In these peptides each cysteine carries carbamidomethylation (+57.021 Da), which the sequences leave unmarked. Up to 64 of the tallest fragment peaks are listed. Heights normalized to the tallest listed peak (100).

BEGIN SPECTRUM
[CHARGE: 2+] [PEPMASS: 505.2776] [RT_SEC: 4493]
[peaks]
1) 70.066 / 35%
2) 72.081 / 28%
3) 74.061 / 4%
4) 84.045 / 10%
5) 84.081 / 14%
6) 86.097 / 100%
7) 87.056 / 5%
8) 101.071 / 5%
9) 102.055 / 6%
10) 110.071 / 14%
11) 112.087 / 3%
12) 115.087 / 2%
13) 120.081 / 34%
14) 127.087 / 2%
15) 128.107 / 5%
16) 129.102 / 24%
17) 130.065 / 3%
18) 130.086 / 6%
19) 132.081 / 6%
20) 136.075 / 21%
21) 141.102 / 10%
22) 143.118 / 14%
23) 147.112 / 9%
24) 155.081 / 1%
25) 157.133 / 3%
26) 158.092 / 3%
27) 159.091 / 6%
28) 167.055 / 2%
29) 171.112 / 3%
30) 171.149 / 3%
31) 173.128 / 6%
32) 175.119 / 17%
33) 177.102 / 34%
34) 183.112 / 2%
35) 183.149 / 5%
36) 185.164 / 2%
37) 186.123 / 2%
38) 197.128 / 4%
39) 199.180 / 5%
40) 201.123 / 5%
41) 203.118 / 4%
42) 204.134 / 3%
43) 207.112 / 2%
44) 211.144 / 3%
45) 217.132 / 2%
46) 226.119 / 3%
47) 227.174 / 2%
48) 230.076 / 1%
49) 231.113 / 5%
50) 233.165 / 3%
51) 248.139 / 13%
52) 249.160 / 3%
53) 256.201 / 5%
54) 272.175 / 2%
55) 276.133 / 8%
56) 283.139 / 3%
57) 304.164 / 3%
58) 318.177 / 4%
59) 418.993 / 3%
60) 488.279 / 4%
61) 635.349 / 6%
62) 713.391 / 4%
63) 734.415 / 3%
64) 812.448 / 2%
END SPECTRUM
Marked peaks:
mz,ion
147.112,y1
204.134,y2
318.177,y3
488.279,y5
734.415,y7
276.133,b2
635.349,b5
129.102,y1-H2O
130.086,y1-NH3
186.123,y2-H2O
248.139,a2
72.081,imm(V)
84.081,imm(K-NH3)
86.097,imm(L/I)
87.056,imm(N)
120.081,imm(F)
Peptide: M[+15.9949]KFVIGNGK
Estimated probability: 0.99
Mods: oxidation on M1
Calculated monoisotopic mass: 1008.5426 Da
Precursor error: -2.0 ppm
Bonds covered: 6 of 8
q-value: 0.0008
Precursor neutral mass: 1008.541 Da
Order not shown by the fragments: M1-K2, F3-V4

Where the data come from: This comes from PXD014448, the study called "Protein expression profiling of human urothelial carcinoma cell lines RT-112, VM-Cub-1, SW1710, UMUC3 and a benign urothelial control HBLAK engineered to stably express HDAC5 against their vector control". The material is from Homo sapiens. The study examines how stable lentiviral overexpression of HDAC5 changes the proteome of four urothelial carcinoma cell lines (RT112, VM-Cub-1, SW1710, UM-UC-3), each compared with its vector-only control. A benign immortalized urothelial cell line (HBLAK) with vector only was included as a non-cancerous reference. Digested with trypsin. The fragmentation method was HCD, and the measurements were made on Q Exactive.